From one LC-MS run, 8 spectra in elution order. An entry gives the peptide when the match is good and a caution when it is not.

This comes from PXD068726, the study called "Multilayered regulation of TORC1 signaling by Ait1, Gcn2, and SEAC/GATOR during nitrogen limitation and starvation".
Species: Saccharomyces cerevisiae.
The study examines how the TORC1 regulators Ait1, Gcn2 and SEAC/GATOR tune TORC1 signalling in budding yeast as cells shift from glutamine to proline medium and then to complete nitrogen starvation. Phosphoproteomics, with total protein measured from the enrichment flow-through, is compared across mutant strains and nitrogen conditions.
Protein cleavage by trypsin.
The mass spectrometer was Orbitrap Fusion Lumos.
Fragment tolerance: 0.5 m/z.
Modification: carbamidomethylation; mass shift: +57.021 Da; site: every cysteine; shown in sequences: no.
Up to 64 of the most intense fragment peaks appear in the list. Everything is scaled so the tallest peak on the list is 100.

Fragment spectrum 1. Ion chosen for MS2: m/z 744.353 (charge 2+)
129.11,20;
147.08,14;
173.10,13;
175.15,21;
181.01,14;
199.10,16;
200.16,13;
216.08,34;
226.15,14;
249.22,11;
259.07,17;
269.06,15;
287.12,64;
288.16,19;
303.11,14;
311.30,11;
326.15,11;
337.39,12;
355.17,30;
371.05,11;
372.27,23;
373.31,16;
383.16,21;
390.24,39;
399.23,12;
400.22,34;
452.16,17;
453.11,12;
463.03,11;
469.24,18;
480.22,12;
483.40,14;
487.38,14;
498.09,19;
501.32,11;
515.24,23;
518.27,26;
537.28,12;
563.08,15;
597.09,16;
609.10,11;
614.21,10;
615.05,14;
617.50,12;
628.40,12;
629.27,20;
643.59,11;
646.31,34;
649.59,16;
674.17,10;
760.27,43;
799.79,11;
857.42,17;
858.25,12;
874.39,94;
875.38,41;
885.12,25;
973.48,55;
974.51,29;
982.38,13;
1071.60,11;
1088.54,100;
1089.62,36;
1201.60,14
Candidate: N(deam)GNLDVNNQQSQR
Estimated confidence: 0.95
Other contenders: none
Theoretical neutral mass: 1486.6760 Da | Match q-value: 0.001 | Protein match: Serine/threonine-protein kinase GIN4 (GIN4, Q12263)
Annotated peaks: y9 1088.54, y7 874.39, b3 287.12, y8 973.48, y6 760.27, y7 iso1 875.38, y3 390.24, y9 iso1 1089.62, b4 400.22, y5 646.31, y8 iso1 974.51, y4 518.27, b5 515.24, b4-NH3 383.16, y1 175.15, y5-NH3 629.27, a3 259.07, y7-NH3 857.42, b3-H2O 269.06, y2 303.11, y10 1201.60, y8^2 or a5 487.38, b2 173.10, b6 614.21

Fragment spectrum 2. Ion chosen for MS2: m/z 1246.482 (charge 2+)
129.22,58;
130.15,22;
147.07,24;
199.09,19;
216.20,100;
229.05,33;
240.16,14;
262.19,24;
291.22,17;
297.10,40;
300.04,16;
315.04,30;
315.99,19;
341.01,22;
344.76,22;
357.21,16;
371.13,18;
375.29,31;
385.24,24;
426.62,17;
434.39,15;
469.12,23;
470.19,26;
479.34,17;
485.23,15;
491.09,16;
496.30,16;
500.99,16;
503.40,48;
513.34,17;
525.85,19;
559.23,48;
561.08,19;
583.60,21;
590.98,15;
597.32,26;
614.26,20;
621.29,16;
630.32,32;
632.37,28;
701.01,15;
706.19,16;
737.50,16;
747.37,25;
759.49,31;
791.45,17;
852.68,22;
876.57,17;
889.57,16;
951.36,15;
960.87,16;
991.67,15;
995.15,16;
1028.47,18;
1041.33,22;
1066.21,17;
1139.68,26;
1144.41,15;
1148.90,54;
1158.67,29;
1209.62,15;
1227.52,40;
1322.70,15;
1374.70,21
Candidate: SKVEDAEY(ph)ES(ph)SDDEDEKLDK at M+1
Estimated confidence: 0.35
Other contenders: SKVEDAEYES(ph)S(ph)DDEDEKLDK at M+1 (0.35); SKVEDAEY(ph)ESS(ph)DDEDEKLDK at M+1 (0.30)
The fragments leave the site open.
Protein match: rRNA biogenesis protein RRP5 (RRP5, Q05022)
Annotated peaks, taking the likeliest candidate: b2 216.20, y1-H2O 129.22, b5 559.23, y4 503.40, b3-H2O 297.10, b6 630.32, b7 or b13-H3PO4^2 759.49, y3 375.29, b3 315.04, y5 632.37, y10^2 597.32, y6 747.37, y1 147.07, y2 262.19, b2-NH3 199.09, y7 876.57, y3-H2O 357.21, y4-H2O 485.23, y8 991.67

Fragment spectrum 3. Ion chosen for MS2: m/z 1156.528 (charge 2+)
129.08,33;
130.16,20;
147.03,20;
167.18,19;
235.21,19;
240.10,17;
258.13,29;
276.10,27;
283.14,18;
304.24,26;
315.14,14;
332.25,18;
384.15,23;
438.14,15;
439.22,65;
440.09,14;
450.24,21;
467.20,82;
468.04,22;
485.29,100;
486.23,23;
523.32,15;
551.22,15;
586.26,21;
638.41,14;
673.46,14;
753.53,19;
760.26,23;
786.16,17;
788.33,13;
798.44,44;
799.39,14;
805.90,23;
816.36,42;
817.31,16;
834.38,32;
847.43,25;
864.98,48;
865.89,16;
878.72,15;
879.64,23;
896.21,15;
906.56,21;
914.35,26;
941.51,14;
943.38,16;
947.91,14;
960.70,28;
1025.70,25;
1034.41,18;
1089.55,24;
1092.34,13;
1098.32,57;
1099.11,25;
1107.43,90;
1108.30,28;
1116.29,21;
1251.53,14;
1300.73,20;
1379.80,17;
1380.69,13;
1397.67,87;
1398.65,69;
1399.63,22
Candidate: KGEST(ph)PPHPPENLSSSFYEK at M+1
Estimated confidence: 0.60
Other contenders: KGES(ph)TPPHPPENLSSSFYEK at M+1 (0.40)
The fragments leave the site open.
Protein match: Aspartokinase (HOM3, P10869)
Annotated peaks, taking the likeliest candidate: b5-H3PO4 485.29, p-H3PO4^2 1107.43, y12 1397.67, y12 iso1 1398.65, y3 439.22, y15^2 864.98, b8-H3PO4 816.36, y1-H2O 129.08, y2-H2O 258.13, y2 276.10, b8 914.35, y7 847.43, b4-H2O 384.15, b5-H3PO4 iso1 486.23, b7-NH3 or y6 760.26, y16-H3PO4^2 906.56, y4 586.26, y1 147.03, y11 1300.73, b8-H3PO4 iso1 817.31, y5 673.46, y3 iso1 440.09, b3 315.14

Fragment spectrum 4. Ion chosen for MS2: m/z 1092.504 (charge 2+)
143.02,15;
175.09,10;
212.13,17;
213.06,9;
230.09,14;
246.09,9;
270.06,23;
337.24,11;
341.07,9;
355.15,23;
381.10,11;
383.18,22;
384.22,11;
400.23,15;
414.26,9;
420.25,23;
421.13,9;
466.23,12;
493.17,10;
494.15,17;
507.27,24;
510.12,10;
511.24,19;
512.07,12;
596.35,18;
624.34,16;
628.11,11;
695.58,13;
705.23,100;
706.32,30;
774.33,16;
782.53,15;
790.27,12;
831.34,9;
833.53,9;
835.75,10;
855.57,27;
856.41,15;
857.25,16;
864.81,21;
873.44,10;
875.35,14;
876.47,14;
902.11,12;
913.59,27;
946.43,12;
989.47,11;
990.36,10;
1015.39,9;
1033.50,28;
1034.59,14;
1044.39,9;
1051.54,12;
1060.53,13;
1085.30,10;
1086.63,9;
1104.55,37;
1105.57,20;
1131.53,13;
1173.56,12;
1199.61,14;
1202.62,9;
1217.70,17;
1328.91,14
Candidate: AASEPN(deam)GLQLASAT(ph)SPTSSSAR
Estimated confidence: 0.90
Other contenders: none
Theoretical neutral mass: 2182.9743 Da | Protein match: Flippase kinase 1 (FPK1, P53739)
Annotated peaks: y7 705.23, y12-H3PO4 1104.55, y7 iso1 706.32, y11-H3PO4 1033.50, y18^2 913.59, y5 507.27, y4 420.25, y12-H3PO4 iso1 1105.57, b3-H2O 212.13, y13-H3PO4 1217.70, y8-H2O 774.33, b2 143.02, y9-H3PO4 875.35, y11-H3PO4 iso1 1034.59, b3 230.09, y11 1131.53, y10-H3PO4 946.43, b7 628.11, y1 175.09, y12 1202.62, y4 iso1 421.13, b4-H2O 341.07, y10 1044.39, y2 246.09

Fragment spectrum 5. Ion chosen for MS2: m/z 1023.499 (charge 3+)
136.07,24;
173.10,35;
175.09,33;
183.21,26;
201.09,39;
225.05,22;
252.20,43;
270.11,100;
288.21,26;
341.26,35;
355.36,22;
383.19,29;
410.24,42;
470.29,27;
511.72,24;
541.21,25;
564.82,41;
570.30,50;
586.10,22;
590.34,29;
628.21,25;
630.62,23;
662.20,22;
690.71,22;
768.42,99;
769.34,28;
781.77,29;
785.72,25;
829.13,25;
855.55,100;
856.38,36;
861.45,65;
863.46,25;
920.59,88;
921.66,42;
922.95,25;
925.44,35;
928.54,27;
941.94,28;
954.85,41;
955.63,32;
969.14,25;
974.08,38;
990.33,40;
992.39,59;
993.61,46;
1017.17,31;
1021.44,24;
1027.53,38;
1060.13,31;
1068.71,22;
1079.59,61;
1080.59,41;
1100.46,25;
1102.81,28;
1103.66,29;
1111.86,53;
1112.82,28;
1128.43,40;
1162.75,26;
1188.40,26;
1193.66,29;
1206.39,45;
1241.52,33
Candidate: LSSLSASTSNIS(ph)PSTSSTSISHSPTPANLR at M+1
Estimated confidence: 0.80
Other contenders: none
Annotated peaks: y8 855.55, b3-H2O or y2-H2O 270.11, y7 768.42, y18^2 920.59, y10 1079.59, y9 992.39, y5 570.30, y10 iso1 1080.59, p-H3PO4^3 990.33, b2 201.09, y8 iso1 856.38, a2 173.10, y1 175.09, p-H2O^3 1017.17, b4-H2O 383.19, y7 iso1 769.34, b5-H2O 470.29, y2 288.21, y23-H3PO4^2 1162.75, b7-H2O 628.21, b6-H2O 541.21, y21-H3PO4^2 1068.71

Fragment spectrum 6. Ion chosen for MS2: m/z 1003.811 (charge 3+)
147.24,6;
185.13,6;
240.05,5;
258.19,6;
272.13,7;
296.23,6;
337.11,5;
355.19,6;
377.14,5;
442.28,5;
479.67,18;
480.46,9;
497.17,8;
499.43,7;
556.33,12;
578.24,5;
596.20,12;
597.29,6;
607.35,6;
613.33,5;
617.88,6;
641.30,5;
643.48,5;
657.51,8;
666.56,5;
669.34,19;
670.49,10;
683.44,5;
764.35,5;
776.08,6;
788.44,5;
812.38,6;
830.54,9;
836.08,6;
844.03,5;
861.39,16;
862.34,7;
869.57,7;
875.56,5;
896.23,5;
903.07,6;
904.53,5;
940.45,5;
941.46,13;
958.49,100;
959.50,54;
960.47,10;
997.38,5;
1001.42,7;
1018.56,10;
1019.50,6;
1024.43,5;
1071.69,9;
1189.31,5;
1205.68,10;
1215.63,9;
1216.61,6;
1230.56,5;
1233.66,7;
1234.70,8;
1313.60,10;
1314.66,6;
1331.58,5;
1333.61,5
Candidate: TRTQS(ph)ISFDNTPSSTSFIPPTNSVSEK at M+1
Estimated confidence: 0.35
Other contenders: T(ph)RTQSISFDNTPSSTSFIPPTNSVSEK at M+1 (0.30); TRT(ph)QSISFDNTPSSTSFIPPTNSVSEK at M+1 (0.20); TRTQSIS(ph)FDNTPSSTSFIPPTNSVSEK at M+1 (0.10)
The fragments leave the site open.
Protein match: Pumilio homology domain family member 4 (PUF4, P25339)
Annotated peaks, taking the likeliest candidate: y9 958.49, y9 iso1 959.50, b6-H3PO4 669.34, y9^2 479.67, y8 861.39, y9-NH3 941.46, b5-H3PO4 556.33, b11-H2O 1313.60, b9-H3PO4 1018.56, b6-H3PO4 iso1 670.49, y16-H2O^2 830.54, y10 1071.69, y8 iso1 862.34, b11-H3PO4 1233.66, b8 1001.42, b11-H2O iso1 1314.66, b9-H3PO4 iso1 1019.50, y1 147.24, y9-H2O 940.45, b2-H2O 240.05, y7 764.35, b11 1331.58

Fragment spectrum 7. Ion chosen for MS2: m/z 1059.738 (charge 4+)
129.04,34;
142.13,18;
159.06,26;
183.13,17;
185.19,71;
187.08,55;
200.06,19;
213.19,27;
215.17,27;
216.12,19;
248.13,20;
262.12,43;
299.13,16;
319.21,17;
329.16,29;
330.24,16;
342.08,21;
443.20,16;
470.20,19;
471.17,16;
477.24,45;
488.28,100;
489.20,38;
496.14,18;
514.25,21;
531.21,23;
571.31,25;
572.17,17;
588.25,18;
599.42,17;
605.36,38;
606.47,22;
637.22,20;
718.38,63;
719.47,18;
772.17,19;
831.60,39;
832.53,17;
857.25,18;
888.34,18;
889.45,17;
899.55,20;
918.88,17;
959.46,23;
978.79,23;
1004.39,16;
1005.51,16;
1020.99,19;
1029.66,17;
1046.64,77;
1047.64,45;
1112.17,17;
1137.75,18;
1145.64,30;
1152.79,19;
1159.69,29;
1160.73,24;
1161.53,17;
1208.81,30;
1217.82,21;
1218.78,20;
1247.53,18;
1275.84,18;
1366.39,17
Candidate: VISQDTQPHQQKS(ph)PSHDNEAGS(ph)VDNSEISQLLQSAATK at M+1
Estimated confidence: 0.20
Other contenders: VISQDTQPHQQKS(ph)PSHDNEAGSVDNS(ph)EISQLLQSAATK at M+1 (0.20); VISQDTQPHQQKS(ph)PS(ph)HDNEAGSVDNSEISQLLQSAATK at M+1 (0.10); VIS(ph)QDTQPHQQKS(ph)PSHDNEAGSVDNSEISQLLQSAATK at M+1 (0.05)
The fragments leave the site open.
Annotated peaks, taking the likeliest candidate: y10 1046.64, a2 185.19, y7 718.38, y5 477.24, y10 iso1 1047.64, y8 831.60, y6 605.36, y1-H2O 129.04, b20-H2O^2 1145.64, y11 1159.69, b2 213.19, y11 iso1 1160.73, y9 or y27-H3PO4^3 959.46, b22-H3PO4^2 1217.82, y2 248.13, y23^2 1247.53, y7 iso1 719.47, y8 iso1 832.53, y3 319.21

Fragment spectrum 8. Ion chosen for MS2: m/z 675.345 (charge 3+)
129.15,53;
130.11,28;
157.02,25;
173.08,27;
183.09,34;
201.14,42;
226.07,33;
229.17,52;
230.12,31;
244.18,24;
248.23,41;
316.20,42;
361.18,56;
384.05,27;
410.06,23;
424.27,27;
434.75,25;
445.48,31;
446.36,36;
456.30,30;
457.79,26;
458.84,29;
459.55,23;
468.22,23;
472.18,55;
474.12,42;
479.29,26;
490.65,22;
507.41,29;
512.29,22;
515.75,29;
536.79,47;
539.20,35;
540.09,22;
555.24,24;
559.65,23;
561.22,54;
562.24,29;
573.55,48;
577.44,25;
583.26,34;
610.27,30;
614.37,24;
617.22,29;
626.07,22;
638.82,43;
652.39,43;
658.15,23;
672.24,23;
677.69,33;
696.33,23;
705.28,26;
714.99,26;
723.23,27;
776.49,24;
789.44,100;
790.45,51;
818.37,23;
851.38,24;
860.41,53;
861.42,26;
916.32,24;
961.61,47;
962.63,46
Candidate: LDDKPT(ph)PSQTALDSLLTK at M+1
Estimated confidence: 0.80
Other contenders: LDDKPTPS(ph)QTALDSLLTK at M+1 (0.15)
The fragments leave the site open.
Protein match: Glycolytic genes transcriptional activator GCR1 (GCR1, P07261)
Annotated peaks, taking the likeliest candidate: y7 789.44, y3 361.18, b4 472.18, y5 561.22, y8 860.41, b2 229.17, y7 iso1 790.45, y9 961.61, a3 316.20, y4 474.12, a2 201.14, y2 248.23, y4-H2O 456.30, b7^2 424.27, y8 iso1 861.42, y14^2 776.49, b8-H2O 916.32